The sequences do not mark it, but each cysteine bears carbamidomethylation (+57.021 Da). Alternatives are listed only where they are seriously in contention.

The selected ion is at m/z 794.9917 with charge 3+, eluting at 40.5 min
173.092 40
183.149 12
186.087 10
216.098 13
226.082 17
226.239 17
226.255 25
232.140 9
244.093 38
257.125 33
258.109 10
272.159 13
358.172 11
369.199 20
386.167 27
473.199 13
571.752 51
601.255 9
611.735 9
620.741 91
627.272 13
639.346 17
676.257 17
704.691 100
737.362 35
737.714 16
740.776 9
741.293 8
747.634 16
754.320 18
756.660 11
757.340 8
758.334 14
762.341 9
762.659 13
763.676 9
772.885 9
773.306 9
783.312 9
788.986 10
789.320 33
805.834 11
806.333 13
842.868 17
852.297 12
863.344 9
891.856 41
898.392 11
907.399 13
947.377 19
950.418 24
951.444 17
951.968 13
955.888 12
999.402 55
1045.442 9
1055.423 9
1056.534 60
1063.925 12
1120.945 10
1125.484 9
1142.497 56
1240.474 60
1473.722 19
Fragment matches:
y2 232.140
y3 369.199
y7 852.297
y11 1240.474
y11^2 620.741
y14^2 805.834
y15^2 863.344
y16^2 891.856
y17^2 955.888
y18^2 999.402
y19^2 1063.925
y20^2 1120.945
y20^3 747.634
b3 257.125
b4 386.167
b5 473.199
b6 601.255
b8 773.306
y7-98 754.320
y10-98 1045.442
y11-98 1142.497
y11-98^2 571.752
y11-18^2 611.735
y12-18^2 676.257
y13-17^2 740.776
y16-98^2 842.868
y17-17^2 947.377
y18-98^2 950.418
b11-18 1125.484
a4 358.172
parent-18^3 788.986
parent-17^3 789.320
internal AN 186.087
internal SQ 216.098
internal NE-18 226.082
internal NE 244.093
internal QE 258.109
y14^2 M+1 806.333
Peptide: AANESQGDLQEPGSFSNS[Phospho]DHGR (moderate, 65%) or AANESQGDLQEPGSFS[Phospho]NSDHGR (very low, 30%)
Positional isomers that this scan does not fully resolve.
Precursor neutral mass: 2381.953 Da

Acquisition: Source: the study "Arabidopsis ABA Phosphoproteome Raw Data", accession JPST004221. Species: Arabidopsis thaliana. Recorded for this sample: strain: Col-0; genotype: wild type; material: shoot; treatment: abscisic acid (ABA); dose: 50 µM; time: 90 min; extract: phosphopeptide enrichment (HAMMOC). Enzyme used for proteolysis: trypsin. Precursors were fragmented using HCD; instrument: Q Exactive.